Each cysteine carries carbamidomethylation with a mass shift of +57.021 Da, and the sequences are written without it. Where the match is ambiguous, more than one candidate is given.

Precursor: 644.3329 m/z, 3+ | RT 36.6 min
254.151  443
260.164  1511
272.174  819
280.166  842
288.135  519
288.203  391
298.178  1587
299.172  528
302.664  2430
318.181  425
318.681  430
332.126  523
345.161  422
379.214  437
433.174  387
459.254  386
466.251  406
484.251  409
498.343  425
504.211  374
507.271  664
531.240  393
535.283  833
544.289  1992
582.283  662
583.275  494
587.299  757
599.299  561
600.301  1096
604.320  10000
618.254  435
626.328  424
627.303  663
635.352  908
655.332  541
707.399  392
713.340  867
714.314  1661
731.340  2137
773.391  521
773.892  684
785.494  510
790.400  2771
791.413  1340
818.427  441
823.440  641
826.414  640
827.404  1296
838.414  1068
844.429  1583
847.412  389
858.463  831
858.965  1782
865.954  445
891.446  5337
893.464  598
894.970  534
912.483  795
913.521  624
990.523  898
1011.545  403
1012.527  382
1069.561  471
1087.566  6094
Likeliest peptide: LNATAEMIPVTWPQFGR [99%]
Mods: none
Mass error: -0.1 ppm
Bond coverage: 10 of 16
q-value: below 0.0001
Protein match: Glycine dehydrogenase (decarboxylating) (gcvP, Q1D7X2)
Protein positions: 519-535
Species: Myxococcus xanthus
Observed mass: 1929.977 Da
Assignments: y5 = 604.320 | y9 = 1087.566 | y7 = 891.446 | y6 = 790.400 | y5++ = 302.664 | b7 = 731.340 | y9++ = 544.289 | b7-NH3 = 714.314 | PVT internal = 298.178 | b8 = 844.429 | b8-NH3 = 827.404 | b6 = 600.301 | y8 = 990.523 | b7-H2O = 713.340 | PVT-H2O internal = 280.166 | y9-H2O++ = 535.283 | y5-NH3 = 587.299 | y4 = 507.271 | b6-H2O = 582.283 | b8-H2O = 826.414 | b3 = 299.172 | AEM internal = 332.126 | TW internal = 288.135 | b6-NH3 = 583.275 | y9-H2O = 1069.561 | y3 = 379.214 | TAEM internal = 433.174

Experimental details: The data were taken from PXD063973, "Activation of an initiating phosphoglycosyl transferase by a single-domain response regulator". The sample derives from Myxococcus xanthus DK 1622. Proteolysis was carried out with trypsin. Mass spectrometer Orbitrap Exploris 480, fragmentation HCD.